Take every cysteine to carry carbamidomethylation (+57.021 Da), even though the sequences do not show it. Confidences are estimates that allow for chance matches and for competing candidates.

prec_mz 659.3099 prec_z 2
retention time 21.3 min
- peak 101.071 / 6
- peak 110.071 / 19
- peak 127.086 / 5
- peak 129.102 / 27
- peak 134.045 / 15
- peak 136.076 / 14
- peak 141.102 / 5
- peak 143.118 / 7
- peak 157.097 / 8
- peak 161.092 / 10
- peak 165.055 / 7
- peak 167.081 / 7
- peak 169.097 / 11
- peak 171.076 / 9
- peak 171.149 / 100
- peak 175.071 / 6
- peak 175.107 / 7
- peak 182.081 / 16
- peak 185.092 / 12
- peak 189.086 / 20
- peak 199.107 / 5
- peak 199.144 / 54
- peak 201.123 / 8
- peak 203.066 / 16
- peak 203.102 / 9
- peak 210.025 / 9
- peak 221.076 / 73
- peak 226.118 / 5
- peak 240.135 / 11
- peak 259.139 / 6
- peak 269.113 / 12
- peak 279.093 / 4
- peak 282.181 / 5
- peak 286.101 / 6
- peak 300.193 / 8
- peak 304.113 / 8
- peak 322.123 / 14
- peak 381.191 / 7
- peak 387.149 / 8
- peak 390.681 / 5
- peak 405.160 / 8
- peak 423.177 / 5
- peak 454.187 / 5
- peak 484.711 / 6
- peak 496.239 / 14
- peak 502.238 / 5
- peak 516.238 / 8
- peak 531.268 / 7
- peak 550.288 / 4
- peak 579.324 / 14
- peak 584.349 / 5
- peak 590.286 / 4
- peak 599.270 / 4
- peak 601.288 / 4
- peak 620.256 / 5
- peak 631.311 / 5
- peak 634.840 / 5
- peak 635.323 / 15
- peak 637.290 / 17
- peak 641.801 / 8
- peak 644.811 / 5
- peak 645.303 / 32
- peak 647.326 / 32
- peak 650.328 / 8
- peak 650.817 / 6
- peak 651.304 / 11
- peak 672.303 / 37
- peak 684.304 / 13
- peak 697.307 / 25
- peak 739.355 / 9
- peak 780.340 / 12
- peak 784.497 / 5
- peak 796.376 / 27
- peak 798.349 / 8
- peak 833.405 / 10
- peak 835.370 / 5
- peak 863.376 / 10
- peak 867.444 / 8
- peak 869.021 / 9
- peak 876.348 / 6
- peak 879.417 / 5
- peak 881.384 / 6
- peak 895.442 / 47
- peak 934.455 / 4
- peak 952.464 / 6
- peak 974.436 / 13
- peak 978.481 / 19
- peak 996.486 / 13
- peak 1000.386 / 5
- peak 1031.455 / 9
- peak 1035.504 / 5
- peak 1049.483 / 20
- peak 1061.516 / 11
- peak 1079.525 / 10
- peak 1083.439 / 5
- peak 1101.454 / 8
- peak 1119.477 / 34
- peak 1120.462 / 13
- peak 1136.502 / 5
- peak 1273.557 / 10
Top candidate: VVTAAHCGVTTSD, confident, 99%
Modified residues: only the fixed ones; Chemical formula: C53H88N16O21S; Calculated mass: 1316.6031 Da; Bond coverage: 10 of 12; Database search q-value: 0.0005; Measured neutral mass: 1316.605 Da
Peak identities:
y1	134.045
y2	221.076
y3	322.123
y4	423.177
y8	876.348
y11	1119.477
b2	199.144
b3	300.193
b6	579.324
b7	739.355
b8	796.376
b9	895.442
b10	996.486
y2-H2O	203.066
y3-H2O	304.113
y4-H2O	405.160
y11-H2O	1101.454
b3-H2O	282.181
b10-H2O	978.481
b11-H2O	1079.525
a2	171.149
a9	867.444
internal-GV-CO	129.102
internal-GV	157.097
internal-TS-CO	161.092
internal-TS-H2O	171.076
internal-TT-CO	175.107
internal-TT-H2O	185.092
internal-TS	189.086
internal-VT	201.123
internal-TT	203.102
internal-TAAH	381.191
internal-HCGV	454.187
Imm-H	110.071

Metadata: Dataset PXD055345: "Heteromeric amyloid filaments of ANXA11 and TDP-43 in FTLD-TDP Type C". The origin of the sample is Homo sapiens. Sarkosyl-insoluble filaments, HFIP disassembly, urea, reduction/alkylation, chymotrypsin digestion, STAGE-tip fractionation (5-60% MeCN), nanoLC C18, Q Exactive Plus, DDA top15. Conditions of this sample: material: prefrontal cortex, sarkosyl-insoluble filament extract; clinical group: FTLD-TDP type C; extract: sarkosyl-insoluble, chymotrypsin digest; fraction: 2. Digestion was done with chymotrypsin. The fragmentation method was HCD, and the measurements were made on Q Exactive Plus.